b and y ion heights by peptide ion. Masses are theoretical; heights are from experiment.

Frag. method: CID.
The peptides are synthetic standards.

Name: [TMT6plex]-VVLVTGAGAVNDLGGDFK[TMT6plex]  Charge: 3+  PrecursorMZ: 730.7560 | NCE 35
(329.239,92) (b1) | (376.276,759) (y1) | (376.711,138) (y5^2) | (428.307,149) (b2) |
(433.253,57) (y6^2) | (490.766,80) (y7^2) | (523.344,437) (y2) | (541.391,172) (b3) |
(547.788,115) (y8^2) | (597.322,184) (y9^2) | (632.840,80) (y10^2) | (638.371,345) (y3) |
(640.460,540) (b4) | (661.351,103) (y11^2) | (695.393,759) (y4) | (696.870,391) (y12^2) |
(741.507,172) (b5) | (752.414,1000) (y5) | (775.904,46) (y14^2) | (798.529,103) (b6) |
(825.438,149) (y15^2) | (865.498,241) (y6) | (869.566,264) (b7) | (881.980,34) (y16^2) |
(926.587,103) (b8) | (931.515,80) (y17^2) | (980.525,172) (y7) | (997.624,287) (b9) |
(1094.568,230) (y8) | (1096.693,299) (b10) | (1193.636,34) (y9) | (1210.736,46) (b11) |
(1325.763,34) (b12)

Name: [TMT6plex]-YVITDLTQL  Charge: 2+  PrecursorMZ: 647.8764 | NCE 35
(260.160,216) (y2) | (361.208,193) (y3) | (393.234,23) (b1) | (474.292,45) (y4) |
(492.302,182) (b2) | (589.319,91) (y5) | (605.386,341) (b3) | (690.367,91) (y6) |
(706.434,148) (b4) | (803.451,34) (y7) | (821.461,398) (b5) | (934.545,1000) (b6) |
(1035.592,738) (b7) | (1163.651,45) (b8)

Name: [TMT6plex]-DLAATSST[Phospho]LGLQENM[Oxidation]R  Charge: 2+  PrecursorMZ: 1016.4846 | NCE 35
(345.197,140) (b1) | (436.197,50) (y3) | (458.281,100) (b2) | (529.318,180) (b3) |
(565.240,60) (y4) | (600.355,150) (b4) | (622.771,10) (y10^2) | (693.298,90) (y5) |
(701.403,140) (b5) | (716.811,20) (y12^2) | (752.329,30) (y13^2) | (787.848,210) (y14^2) |
(788.435,220) (b6) | (806.383,60) (y6) | (844.390,40) (y15^2) | (863.404,350) (y7) |
(875.467,80) (b7) | (976.488,1000) (y8) | (1056.481,10) (b8) | (1157.502,20) (y9) |
(1169.565,30) (b9) | (1226.587,60) (b10) | (1244.534,140) (y10) | (1331.566,50) (y11) |
(1339.671,60) (b11) | (1432.614,40) (y12) | (1467.729,40) (b12) | (1503.651,40) (y13) |
(1574.688,30) (y14) | (1596.772,40) (b13) | (1687.772,50) (y15) | (1710.815,10) (b14) |
(1857.850,30) (b15)

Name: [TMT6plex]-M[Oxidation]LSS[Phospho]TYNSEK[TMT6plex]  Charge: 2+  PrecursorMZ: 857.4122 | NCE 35
(376.276,710) (y1) | (377.206,270) (b1) | (435.232,20) (y5^2) | (485.756,30) (y6^2) |
(490.290,320) (b2) | (505.318,160) (y2) | (569.255,20) (y7^2) | (577.322,230) (b3) |
(592.350,290) (y3) | (612.771,70) (y8^2) | (706.393,390) (y4) | (744.320,90) (b4) |
(845.368,60) (b5) | (869.457,290) (y5) | (970.504,1000) (y6) | (1008.431,60) (b6) |
(1122.474,100) (b7) | (1137.503,160) (y7) | (1209.506,50) (b8) | (1224.535,160) (y8) |
(1337.619,190) (y9) | (1338.549,290) (b9)

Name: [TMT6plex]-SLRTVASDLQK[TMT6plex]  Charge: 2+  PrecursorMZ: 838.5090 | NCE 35
(317.202,20) (b1) | (376.276,230) (y1) | (430.286,10) (b2) | (504.334,90) (y2) |
(530.303,50) (b8^2) | (586.387,60) (b3) | (586.845,20) (b9^2) | (617.418,960) (y3) |
(650.875,50) (b10^2) | (680.411,70) (y10^2) | (687.435,20) (b4) | (732.445,140) (y4) |
(786.503,40) (b5) | (819.477,80) (y5) | (857.541,30) (b6) | (890.514,70) (y6) |
(944.573,40) (b7) | (989.583,50) (y7) | (1059.600,1000) (b8) | (1090.631,110) (y8) |
(1172.684,40) (b9) | (1300.742,150) (b10)

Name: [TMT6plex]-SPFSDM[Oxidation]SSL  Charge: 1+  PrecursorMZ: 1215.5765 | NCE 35
(561.323,90) (b3) | (648.355,80) (b4) | (763.382,1000) (b5) | (899.382,400) (y8) |
(910.418,80) (b6) | (997.450,100) (b7) | (1084.482,150) (b8)

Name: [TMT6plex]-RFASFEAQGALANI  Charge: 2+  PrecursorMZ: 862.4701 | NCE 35
(583.811,150) (b8^2) | (604.377,150) (b3) | (612.322,600) (b9^2) | (704.383,1000) (b11^2) |
(757.420,50) (y8) | (838.477,150) (b5) | (967.520,450) (b6) | (1038.557,250) (b7) |
(1166.616,350) (b8) | (1223.637,100) (b9) | (1407.758,200) (b11)

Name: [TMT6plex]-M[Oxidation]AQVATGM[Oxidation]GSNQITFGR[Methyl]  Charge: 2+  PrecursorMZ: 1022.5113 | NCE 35
(377.206,180) (b1) | (393.224,100) (y3) | (448.243,90) (b2) | (468.749,20) (y8^2) |
(494.272,400) (y4) | (497.259,10) (y9^2) | (576.301,460) (b3) | (599.288,20) (y11^2) |
(607.356,130) (y5) | (675.370,640) (b4) | (734.864,30) (y14^2) | (735.415,170) (y6) |
(746.407,490) (b5) | (798.894,40) (y15^2) | (834.412,50) (y16^2) | (847.455,460) (b6) |
(849.458,230) (y7) | (904.476,150) (b7) | (936.490,400) (y8) | (993.511,1000) (y9) |
(1051.511,210) (b8) | (1108.533,50) (b9) | (1140.547,180) (y10) | (1195.565,90) (b10) |
(1197.568,710) (y11) | (1298.616,690) (y12) | (1309.608,160) (b11) | (1369.653,990) (y13) |
(1437.666,100) (b12) | (1468.721,350) (y14) | (1550.750,230) (b13) | (1596.780,140) (y15) |
(1651.798,70) (b14) | (1667.817,260) (y16) | (1798.867,60) (b15) | (1855.888,110) (b16)

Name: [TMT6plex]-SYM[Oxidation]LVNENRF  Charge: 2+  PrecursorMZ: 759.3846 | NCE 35
(317.202,130) (b1) | (322.187,30) (y2) | (436.230,950) (y3) | (446.238,10) (y7^2) |
(480.266,170) (b2) | (565.273,90) (y4) | (601.287,30) (y9^2) | (627.301,190) (b3) |
(676.845,1000) (b9^2) | (679.316,230) (y5) | (740.385,210) (b4) | (778.384,150) (y6) |
(839.453,450) (b5) | (891.468,180) (y7) | (953.496,150) (b6) | (1038.504,80) (y8) |
(1082.539,640) (b7) | (1196.582,60) (b8) | (1201.567,90) (y9)

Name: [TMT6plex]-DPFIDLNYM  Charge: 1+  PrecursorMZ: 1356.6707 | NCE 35
(589.318,110) (b3) | (655.276,20) (y5) | (702.402,230) (b4) | (817.429,1000) (b5) |
(930.513,320) (b6) | (1012.481,310) (y8) | (1044.556,640) (b7) | (1207.620,650) (b8)

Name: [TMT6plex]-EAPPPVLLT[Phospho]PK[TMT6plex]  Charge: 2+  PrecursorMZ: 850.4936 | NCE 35
(359.213,80) (b1) | (376.276,230) (y1) | (430.250,190) (b2) | (473.328,1000) (y2) |
(490.293,30) (y6^2) | (527.303,20) (b3) | (538.820,40) (y7^2) | (587.346,160) (y8^2) |
(624.355,10) (b4) | (635.872,160) (y9^2) | (654.343,30) (y3) | (671.391,40) (y10^2) |
(721.408,70) (b5) | (767.427,30) (y4) | (820.477,330) (b6) | (880.511,40) (y5) |
(933.561,60) (b7) | (979.579,50) (y6) | (1046.645,60) (b8) | (1076.632,40) (y7) |
(1173.685,90) (y8) | (1227.659,50) (b9) | (1270.737,120) (y9) | (1324.712,80) (b10) |
(1341.774,40) (y10)

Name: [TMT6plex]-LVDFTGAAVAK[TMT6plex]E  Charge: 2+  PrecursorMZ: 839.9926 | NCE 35
(343.254,260) (b1) | (409.253,20) (y6^2) | (442.323,190) (b2) | (488.287,20) (y8^2) |
(505.318,140) (y2) | (557.350,1000) (b3) | (561.821,50) (y9^2) | (576.355,310) (y3) |
(619.335,50) (y10^2) | (668.869,60) (y11^2) | (675.424,170) (y4) | (704.418,190) (b4) |
(746.461,220) (y5) | (766.466,220) (b11^2) | (805.466,250) (b5) | (817.498,150) (y6) |
(862.487,90) (b6) | (874.520,210) (y7) | (933.524,140) (b7) | (975.567,230) (y8) |
(1004.561,120) (b8) | (1103.630,110) (b9) | (1122.636,430) (y9) | (1174.667,60) (b10) |
(1237.663,130) (y10) | (1336.731,100) (y11)